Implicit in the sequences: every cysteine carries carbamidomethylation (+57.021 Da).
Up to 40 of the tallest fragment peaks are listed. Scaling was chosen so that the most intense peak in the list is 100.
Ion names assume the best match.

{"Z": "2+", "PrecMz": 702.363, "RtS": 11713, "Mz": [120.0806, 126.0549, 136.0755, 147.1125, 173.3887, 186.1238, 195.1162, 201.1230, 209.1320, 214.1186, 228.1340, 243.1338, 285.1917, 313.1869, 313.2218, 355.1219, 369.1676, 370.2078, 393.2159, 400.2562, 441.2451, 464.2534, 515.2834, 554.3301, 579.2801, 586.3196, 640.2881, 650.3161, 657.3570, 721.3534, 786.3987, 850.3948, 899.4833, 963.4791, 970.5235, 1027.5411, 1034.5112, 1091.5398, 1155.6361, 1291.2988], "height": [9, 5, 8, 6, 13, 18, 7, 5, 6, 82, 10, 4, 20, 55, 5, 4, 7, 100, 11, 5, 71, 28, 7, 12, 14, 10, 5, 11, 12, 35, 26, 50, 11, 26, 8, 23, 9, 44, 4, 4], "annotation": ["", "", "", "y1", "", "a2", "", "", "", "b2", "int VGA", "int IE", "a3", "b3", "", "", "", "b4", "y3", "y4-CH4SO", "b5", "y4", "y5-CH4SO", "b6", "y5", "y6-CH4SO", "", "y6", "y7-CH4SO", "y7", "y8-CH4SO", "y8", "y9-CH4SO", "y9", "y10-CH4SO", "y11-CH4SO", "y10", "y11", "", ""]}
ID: (+43.01)-GLVGAIEAADAM(+15.99)VK
Certainty: 90%
Elemental formula: C59H102N16O21S | Calculated mass: 1402.7126 Da | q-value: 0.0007 | Order not shown by the fragments: G1-L2, M12-V13

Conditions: Experimental condition: organism: human gut microbiota; material: fecal microbes (stool). Proteins were digested with trypsin. Spectra were recorded on Orbitrap Fusion using HCD fragmentation.